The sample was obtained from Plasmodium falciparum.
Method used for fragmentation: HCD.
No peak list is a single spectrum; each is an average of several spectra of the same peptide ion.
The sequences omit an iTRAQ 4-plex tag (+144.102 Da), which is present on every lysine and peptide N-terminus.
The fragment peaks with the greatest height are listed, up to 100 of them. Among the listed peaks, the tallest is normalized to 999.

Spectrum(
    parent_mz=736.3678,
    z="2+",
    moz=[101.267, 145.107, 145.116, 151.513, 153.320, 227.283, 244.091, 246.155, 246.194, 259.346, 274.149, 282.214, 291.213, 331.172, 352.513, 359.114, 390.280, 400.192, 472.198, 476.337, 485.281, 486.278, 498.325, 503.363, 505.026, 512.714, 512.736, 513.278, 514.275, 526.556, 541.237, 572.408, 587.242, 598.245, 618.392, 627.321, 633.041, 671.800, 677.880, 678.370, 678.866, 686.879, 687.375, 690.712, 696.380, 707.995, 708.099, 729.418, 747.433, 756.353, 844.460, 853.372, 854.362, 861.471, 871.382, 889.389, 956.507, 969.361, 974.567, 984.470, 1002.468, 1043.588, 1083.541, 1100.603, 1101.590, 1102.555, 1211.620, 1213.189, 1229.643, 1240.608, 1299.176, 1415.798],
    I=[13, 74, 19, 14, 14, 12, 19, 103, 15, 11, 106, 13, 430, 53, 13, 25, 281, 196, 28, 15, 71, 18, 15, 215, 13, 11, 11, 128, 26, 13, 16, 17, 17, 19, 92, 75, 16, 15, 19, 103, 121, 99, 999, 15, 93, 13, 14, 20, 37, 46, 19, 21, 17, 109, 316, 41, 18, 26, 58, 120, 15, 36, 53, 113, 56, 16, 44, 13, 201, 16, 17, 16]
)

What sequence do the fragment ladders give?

The 2+ precursor ion, m/z 736.3678, has neutral mass 1470.721 Da.

The y ions, taken from the C-terminus, build up from water plus a proton (19.018):
y1 291.213: +272.195 = K(+144.10)
y2 390.280: +99.067 = V
y3 503.363: +113.083 = L/I
y4 618.392: +115.029 = D
y5 747.433: +129.041 = E
y6 861.471: +114.038 = N
y7 974.567: +113.096 = L/I
MH+ exceeds the last y ion by 497.16, corresponding to residues left unassigned

For the b series, read from the N-terminus and start from a proton (1.007):
b1 274.149: +273.142 = E with the terminal +144.10
b2 331.172: +57.023 = G
b? 969.361: +638.189 = residues left unassigned
Last b -> MH+ - H2O (whole peptide): 484.36 = residues left unassigned

The complement of y 974.567 lies 167.00 from b 331.172: S(+79.97)

Matched peptide: EGS(ph)INEDIVK. Calculated mass: 1470.721 Da. Telling L from I takes more than these masses.

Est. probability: 0.99
Matched peaks:
y1 291.213
y2 390.280
y3 503.363
y4 618.392
y5 747.433
y6 861.471
y7 974.567
b1 274.149
b2 331.172
b7 969.361
y5-18 729.418
y6-17 844.460
y8-98 1043.588
y9-98 1100.603
b3-98 400.192
b4-98 513.278
b5-98 627.321
b6-98 756.353
b7-98 871.382
b8-98 984.470
b9-98 1083.541
a1 246.155
p-98^2 687.375
int(NE) 244.091
int(NED) 359.114
int(INED) 472.198
intact tag 145.107
b4-98+i 514.275
y9-98+i 1101.590